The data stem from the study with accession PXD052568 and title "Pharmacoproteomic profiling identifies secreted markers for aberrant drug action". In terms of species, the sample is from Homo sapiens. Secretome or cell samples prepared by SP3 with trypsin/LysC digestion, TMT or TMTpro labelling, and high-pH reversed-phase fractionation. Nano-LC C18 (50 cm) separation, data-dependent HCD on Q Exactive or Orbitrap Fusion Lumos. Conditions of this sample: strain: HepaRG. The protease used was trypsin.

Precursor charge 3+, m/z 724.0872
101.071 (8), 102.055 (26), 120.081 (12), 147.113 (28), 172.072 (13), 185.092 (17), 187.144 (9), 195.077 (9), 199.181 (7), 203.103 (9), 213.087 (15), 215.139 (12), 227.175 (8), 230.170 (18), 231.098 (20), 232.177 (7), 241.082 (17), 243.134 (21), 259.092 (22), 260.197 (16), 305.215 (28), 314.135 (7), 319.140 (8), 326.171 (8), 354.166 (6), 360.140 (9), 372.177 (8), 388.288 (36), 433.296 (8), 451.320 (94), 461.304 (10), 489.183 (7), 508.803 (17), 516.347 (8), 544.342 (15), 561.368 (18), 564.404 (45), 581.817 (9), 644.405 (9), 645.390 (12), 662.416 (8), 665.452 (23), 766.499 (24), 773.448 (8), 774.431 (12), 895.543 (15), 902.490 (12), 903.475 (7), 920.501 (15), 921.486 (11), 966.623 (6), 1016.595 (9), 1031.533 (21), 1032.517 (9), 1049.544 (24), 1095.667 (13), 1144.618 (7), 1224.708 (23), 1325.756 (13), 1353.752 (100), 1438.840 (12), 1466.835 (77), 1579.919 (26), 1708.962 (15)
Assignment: QK(tmtpro)TEEELLETTLK(tmtpro) (confidence 0.99)
Molecular formula: C83[13C]14H166N18[15N]4O32; Calculated mass: 2169.2390 Da; Error: +0.4 ppm; Bonds covered: 10 of 12; Organism: Homo sapiens; Residues the ladder does not order: Q1-K2
Labelled peaks:
- a1, 101.07
- Imm-E, 102.06
- intact tag, 305.22
- internal EEL-18, 354.17
- internal TEE, 360.14
- internal EEL, 372.18
- y1, 451.32
- internal TEEE, 489.18
- b2-17, 544.34
- b2, 561.37
- y2, 564.40
- b7^2, 581.82
- b3-18, 644.41
- b3-17, 645.39
- b3, 662.42
- y3, 665.45
- y4, 766.50
- b4-18, 773.45
- b4-17, 774.43
- y5, 895.54
- b5-18, 902.49
- b5-17, 903.48
- b5, 920.50
- b6-18, 1031.53
- b6-17, 1032.52
- b6, 1049.54
- b7-18, 1144.62